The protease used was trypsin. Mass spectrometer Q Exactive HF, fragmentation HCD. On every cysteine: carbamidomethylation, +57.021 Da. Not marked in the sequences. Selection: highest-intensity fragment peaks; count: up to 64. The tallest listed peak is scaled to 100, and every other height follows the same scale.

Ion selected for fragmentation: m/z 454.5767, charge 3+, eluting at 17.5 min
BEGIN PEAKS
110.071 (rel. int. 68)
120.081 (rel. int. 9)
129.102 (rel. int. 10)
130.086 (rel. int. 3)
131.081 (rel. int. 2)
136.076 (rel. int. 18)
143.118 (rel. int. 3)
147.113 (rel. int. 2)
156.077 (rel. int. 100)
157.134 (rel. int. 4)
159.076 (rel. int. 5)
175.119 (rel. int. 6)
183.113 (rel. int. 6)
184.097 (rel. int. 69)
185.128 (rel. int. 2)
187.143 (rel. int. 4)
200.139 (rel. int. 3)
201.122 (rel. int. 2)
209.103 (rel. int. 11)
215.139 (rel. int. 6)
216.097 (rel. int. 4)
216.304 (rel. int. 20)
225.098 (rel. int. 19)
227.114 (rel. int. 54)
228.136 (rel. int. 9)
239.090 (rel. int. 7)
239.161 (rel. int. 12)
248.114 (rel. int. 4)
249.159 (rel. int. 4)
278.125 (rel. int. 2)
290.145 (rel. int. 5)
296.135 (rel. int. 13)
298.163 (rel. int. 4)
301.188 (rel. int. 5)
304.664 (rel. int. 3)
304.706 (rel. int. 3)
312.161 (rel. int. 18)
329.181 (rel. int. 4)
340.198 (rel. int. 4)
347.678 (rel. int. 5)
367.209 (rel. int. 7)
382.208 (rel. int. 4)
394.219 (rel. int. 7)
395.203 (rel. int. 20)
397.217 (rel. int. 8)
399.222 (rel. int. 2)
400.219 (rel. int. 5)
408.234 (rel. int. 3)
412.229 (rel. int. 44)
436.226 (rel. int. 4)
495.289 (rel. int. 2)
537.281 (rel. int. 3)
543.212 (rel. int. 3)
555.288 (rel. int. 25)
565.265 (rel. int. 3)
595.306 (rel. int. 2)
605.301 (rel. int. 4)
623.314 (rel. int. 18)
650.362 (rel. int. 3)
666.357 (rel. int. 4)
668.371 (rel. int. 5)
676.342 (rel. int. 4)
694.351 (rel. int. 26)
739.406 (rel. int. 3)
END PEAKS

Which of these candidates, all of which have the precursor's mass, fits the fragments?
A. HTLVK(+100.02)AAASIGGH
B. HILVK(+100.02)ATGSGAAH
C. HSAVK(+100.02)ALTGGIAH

Candidate C, HSAVK(+100.02)ALTGGIAH. The b and y ions that match come to 2 for A, 2 for B and 14 for C.

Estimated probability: 90%
Interpreted peaks: imm. H = 110.07, int(SA-CO) = 131.08, y1 = 156.08, int(AL-CO) = 157.13, int(SA) = 159.08, int(AL) = 185.13, int(LT-CO) = 187.14, y2-H2O = 209.10, int(LT) = 215.14, int(TGG) = 216.10, b2 = 225.10, y2 = 227.11, b3-H2O = 278.13, b3 = 296.14, b5 2+ = 312.16, int(LTGG) = 329.18, y3 = 340.20, b6 2+ = 347.68, a4 = 367.21, b4 = 395.20, y4 = 397.22, int(AVK(+100.02)) = 399.22, y6-H2O = 537.28, y6 = 555.29, b5-H2O = 605.30, b5 = 623.31, y7-H2O = 650.36, a6 = 666.36, y7 = 668.37, b6-H2O = 676.34, b6 = 694.35, y8 = 739.41